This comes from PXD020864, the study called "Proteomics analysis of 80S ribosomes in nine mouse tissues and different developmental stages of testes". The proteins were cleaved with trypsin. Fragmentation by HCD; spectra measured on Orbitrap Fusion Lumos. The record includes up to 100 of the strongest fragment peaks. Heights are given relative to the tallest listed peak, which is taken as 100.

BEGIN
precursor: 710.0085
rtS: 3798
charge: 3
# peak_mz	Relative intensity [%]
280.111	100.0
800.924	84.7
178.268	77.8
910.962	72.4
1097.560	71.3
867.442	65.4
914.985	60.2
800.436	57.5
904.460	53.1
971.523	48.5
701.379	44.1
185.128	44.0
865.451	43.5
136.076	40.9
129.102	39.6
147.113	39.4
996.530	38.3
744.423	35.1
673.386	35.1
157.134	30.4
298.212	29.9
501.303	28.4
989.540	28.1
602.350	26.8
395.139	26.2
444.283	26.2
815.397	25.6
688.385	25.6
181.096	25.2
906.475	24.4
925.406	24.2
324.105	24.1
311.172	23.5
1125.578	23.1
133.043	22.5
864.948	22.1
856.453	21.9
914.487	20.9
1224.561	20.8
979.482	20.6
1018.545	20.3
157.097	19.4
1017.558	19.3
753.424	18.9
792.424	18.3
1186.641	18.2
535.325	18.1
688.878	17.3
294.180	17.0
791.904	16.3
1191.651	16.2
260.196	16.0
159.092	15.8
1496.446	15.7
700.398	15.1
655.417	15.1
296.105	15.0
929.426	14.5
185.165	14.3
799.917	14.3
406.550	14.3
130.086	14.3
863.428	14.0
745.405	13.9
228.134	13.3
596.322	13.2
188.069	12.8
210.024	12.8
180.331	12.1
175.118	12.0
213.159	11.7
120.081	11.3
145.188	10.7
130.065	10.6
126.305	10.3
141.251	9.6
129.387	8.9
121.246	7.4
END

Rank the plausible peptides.
- C[+57.0215]FSPNRYWLC[+57.0215]AATGPSIK | 99%

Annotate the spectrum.
120.081: immonium F, 129.102: y1-H2O, 130.086: y1-NH3, 133.043: a1, 136.076: immonium Y, 147.113: y1, 159.092: immonium W, 260.196: y2, 280.111: a2, 395.139: b3, 444.283: y4, 501.303: y5, 602.350: y6, 673.386: y7, 744.423: y8, 867.442: y15^2, 904.460: y9, 910.962: y16^2, 925.406: b7, 1224.561: b9

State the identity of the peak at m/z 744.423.
m/z: 744.423 | Ion: y8 | Description: the last 8 residues (AATGPSIK), charge 1+

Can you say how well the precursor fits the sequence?
The deviation from the calculated m/z of 710.0083 is +0.3 ppm.